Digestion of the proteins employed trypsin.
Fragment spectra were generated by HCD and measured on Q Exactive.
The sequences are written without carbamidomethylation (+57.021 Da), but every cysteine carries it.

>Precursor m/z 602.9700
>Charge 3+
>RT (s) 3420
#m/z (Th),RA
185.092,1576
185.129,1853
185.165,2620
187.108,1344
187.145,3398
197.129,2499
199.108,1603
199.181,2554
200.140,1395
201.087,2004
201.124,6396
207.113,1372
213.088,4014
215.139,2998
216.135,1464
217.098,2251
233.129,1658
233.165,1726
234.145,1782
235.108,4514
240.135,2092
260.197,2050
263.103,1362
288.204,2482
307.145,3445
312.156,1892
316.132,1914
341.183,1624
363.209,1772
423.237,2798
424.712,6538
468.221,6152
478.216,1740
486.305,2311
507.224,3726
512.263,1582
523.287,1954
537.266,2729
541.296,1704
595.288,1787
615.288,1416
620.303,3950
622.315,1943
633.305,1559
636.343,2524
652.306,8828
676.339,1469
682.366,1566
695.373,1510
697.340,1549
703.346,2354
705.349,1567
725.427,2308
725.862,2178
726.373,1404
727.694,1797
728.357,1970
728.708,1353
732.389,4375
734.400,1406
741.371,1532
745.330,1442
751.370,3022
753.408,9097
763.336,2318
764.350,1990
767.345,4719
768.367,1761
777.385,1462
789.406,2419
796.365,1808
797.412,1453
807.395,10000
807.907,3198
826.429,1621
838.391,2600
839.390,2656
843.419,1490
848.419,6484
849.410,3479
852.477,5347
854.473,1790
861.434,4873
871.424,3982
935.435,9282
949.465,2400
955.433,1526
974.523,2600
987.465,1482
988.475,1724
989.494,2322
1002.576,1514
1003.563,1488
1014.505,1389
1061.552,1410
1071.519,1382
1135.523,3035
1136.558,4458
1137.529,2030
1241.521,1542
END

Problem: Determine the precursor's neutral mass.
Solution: 1805.888 Da, obtained as 3 × (m/z − 1.00728).

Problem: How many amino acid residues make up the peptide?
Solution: Its length is 17 residues.

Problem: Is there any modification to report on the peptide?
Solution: Yes. On the peptide: oxidation on M12.

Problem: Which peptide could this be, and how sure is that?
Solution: SLGSLTIAEPAM[Oxidation]IAECK - confident

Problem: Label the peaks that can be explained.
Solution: 201.124 b2+, 240.135 b3-H2O+, 307.145 y2+, 468.221 y8++, 507.224 y4+, 541.296 b6-H2O+, 620.303 y5+, 703.346 y6-CH4SO+, 725.427 b8-H2O+, 767.345 y6+, 935.435 y8+, 1071.519 y10-CH4SO+, 1135.523 y10+